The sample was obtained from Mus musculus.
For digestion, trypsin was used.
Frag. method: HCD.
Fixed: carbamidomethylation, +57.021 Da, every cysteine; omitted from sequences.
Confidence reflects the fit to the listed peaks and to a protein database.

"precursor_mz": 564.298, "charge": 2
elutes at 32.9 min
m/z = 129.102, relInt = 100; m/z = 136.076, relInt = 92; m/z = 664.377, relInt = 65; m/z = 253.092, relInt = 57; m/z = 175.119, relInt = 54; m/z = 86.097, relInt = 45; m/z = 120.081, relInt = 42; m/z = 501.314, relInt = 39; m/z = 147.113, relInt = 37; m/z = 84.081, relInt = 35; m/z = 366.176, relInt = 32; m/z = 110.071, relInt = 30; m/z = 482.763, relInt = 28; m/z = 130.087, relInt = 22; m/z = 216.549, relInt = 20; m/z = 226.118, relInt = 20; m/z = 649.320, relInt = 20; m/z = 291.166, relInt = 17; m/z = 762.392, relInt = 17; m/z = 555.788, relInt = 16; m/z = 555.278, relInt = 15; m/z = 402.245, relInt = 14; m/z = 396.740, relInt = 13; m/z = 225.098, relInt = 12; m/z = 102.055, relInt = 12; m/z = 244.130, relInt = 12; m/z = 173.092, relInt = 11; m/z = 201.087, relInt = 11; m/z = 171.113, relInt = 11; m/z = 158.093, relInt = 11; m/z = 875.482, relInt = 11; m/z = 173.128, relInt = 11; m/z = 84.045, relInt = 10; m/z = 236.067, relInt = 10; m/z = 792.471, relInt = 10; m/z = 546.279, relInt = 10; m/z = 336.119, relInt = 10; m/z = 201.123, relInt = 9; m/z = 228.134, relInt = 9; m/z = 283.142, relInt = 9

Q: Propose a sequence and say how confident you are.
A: YGDKYVNLR
Confidence: confident

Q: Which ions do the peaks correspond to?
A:
175.119 y1
402.245 y3
501.314 y4
664.377 y5
792.471 y6
396.740 y6^2
482.763 y8^2
336.119 b3
158.093 y1-NH3
84.081 immonium K-NH3
86.097 immonium L/I
136.076 immonium Y

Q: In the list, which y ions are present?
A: y1, y3, y4, y5, y6 and y8.

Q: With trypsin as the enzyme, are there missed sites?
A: Missed sites: 1, after K4.